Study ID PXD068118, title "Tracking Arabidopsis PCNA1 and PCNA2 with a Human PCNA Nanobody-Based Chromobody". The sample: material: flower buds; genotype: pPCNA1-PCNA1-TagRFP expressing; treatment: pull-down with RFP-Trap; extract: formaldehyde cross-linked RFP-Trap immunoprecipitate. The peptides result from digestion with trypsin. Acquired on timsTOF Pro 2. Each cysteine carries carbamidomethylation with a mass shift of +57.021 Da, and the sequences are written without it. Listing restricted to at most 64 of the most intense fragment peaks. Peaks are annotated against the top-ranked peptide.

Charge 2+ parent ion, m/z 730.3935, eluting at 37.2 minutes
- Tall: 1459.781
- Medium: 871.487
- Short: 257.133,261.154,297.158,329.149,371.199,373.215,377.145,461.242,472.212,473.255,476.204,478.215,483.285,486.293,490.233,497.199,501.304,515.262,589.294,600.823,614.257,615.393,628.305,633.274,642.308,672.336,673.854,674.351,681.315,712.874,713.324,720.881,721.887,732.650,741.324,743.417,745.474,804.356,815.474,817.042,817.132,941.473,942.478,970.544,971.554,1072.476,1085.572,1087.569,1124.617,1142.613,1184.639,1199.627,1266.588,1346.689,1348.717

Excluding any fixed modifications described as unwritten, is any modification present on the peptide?
No, there is none to report.

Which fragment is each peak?
373.22 -> y3, 377.15 -> int FGGD, 472.21 -> b5-H2O, 483.29 -> y4-H2O, 490.23 -> b5, 501.30 -> y4, 589.29 -> b6, 628.31 -> b7-H2O, 673.85 -> y13²⁺, 674.35 -> y13²⁺+i, 721.89 -> precursor-NH3²⁺, 743.42 -> y6, 871.49 -> y8, 941.47 -> b10-H2O, 970.54 -> y9, 971.55 -> y9+i, 1085.57 -> y10, 1087.57 -> b11, 1124.62 -> y11-H2O, 1142.61 -> y11, 1184.64 -> b12, 1199.63 -> y12, 1346.69 -> y13, 1459.78 -> precursor

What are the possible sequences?
LFGGDVGAELKPEK
Confidence: 99%